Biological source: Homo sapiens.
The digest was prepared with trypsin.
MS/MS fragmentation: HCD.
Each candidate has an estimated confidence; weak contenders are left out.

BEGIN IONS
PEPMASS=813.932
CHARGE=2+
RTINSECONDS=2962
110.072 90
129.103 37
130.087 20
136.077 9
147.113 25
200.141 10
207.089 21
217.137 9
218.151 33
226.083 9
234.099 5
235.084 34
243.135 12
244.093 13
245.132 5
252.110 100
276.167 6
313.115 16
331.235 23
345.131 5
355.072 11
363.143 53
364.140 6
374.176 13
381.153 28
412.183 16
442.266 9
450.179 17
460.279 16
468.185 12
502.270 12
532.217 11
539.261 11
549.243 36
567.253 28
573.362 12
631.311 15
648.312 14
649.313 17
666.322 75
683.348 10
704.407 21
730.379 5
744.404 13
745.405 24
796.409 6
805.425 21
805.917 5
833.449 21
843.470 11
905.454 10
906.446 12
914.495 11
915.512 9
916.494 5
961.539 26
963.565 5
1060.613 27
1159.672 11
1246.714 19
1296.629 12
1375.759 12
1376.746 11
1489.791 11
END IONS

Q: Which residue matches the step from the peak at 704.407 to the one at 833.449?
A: Here the gap is 129.042, a match for glutamate (E) with its residue mass of 129.043.

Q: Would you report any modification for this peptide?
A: No reportable modification.

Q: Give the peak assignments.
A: b2 = 252.110 | immonium H = 110.072 | b6 = 666.322 | b3-18 = 363.143 | y1-18 = 129.103 | b5-18 = 549.243 | b2-17 = 235.084 | y2 = 218.151 | b5 = 567.253 | b3 = 381.153 | y9 = 1060.613 | y8 = 961.539 | y1 = 147.113 | y13^2 = 745.405 | y3 = 331.235 | p-17^2 = 805.425 | y6 = 704.407 | y7 = 833.449 | y1-17 = 130.087 | y11 = 1246.714 | b4-18 = 450.179 | y4 = 460.279 | b6-18 = 648.312 | int NE = 244.093 | int EML = 374.176 | int KEML = 502.270 | y12 = 1375.759 | int LE = 243.135 | y5 = 573.362 | b4 = 468.185 | b11 = 1296.629 | y13 = 1489.791 | a5 = 539.261 | y10 = 1159.672 | b8-18 = 905.454 | y2-18 = 200.141 | int NE-18 = 226.083 | y4-18 = 442.266 | int ML-28 = 217.137 | b2-18 = 234.099 | int ML = 245.132

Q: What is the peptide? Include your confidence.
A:
  HNESVVKEMLELAK | 99%

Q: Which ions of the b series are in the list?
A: b2, b3, b4, b5, b6 and b11.

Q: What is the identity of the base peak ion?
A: For m/z 252.110, the assignment is b2: the first 2 residues (HN), charge 1+.

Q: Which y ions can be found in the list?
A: y1, y2, y3, y4, y5, y6, y7, y8, y9, y10, y11, y12 and y13.